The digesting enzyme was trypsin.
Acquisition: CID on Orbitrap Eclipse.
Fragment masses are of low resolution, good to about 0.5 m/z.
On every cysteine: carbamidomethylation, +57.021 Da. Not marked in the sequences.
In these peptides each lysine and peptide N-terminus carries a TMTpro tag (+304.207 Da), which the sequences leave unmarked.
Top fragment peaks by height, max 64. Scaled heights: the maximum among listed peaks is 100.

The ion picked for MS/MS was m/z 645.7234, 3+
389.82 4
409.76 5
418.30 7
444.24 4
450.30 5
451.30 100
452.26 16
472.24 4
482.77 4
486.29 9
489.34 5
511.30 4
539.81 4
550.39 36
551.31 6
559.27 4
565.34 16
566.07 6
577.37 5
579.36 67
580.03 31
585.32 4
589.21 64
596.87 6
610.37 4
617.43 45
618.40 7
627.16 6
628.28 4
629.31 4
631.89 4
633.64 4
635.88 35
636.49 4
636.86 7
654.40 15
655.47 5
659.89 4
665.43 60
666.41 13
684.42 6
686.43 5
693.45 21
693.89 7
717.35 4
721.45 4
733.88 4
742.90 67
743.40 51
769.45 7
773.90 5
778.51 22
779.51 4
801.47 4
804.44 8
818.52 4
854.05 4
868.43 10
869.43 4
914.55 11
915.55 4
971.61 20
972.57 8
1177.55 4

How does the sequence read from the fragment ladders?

For precursor m/z 645.7234 and charge 3+: neutral mass 1934.148 Da.

The y series goes from the C-terminus, and its starting value is water plus a proton (19.018):
y1 451.30: +432.28 = K(+304.21)
y2 550.39: +99.09 = V
y3 665.43: +115.04 = D
y4 778.51: +113.08 = L/I
Last y -> MH+ (whole peptide): 1156.65 = unidentified residues

b ladder (N-terminus first), start = proton (1.007):
b1 418.30: +417.29 = L/I with the terminal +304.21
b2 489.34: +71.04 = A
b(n) 617.43: +128.09 = a gap that may be Q, or A + G (this step gives no order)
b(n) 801.47: +184.04 = a gap that may be A + L/I, or P + S (this step gives no order)
b(n) 914.55: +113.08 = L/I
b(n) 971.61: +57.06 = G

The complement of y 778.51 lies 186.04 from b 971.61: W

The steps fix LA[128.09 Da][184.04 Da]LGWLDVK, where a mass stands for residues that they leave open. Leu and Ile weigh the same, so both are written L.

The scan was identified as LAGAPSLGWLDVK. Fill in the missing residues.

GA weighs 128.059, for the gap of 128.09.
PS weighs 184.085, for the gap of 184.04.
Its calculated mass is 1934.149 Da, and the precursor gives 1934.148.

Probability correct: 0.99
Assignments: [(418.30, "b1"), (451.30, "y1"), (452.26, "y1 isotope"), (486.29, "b8^2+"), (489.34, "b2"), (511.30, "y6^2+"), (550.39, "y2"), (551.31, "y2 isotope"), (579.36, "b9^2+"), (617.43, "b4"), (618.40, "b4 isotope"), (635.88, "b10^2+"), (659.89, "y9^2+"), (665.43, "y3"), (666.41, "y3 isotope"), (693.45, "b11^2+"), (742.90, "b12^2+"), (778.51, "y4"), (779.51, "y4 isotope"), (801.47, "b6"), (914.55, "b7"), (915.55, "b7 isotope"), (971.61, "b8"), (972.57, "b8 isotope")]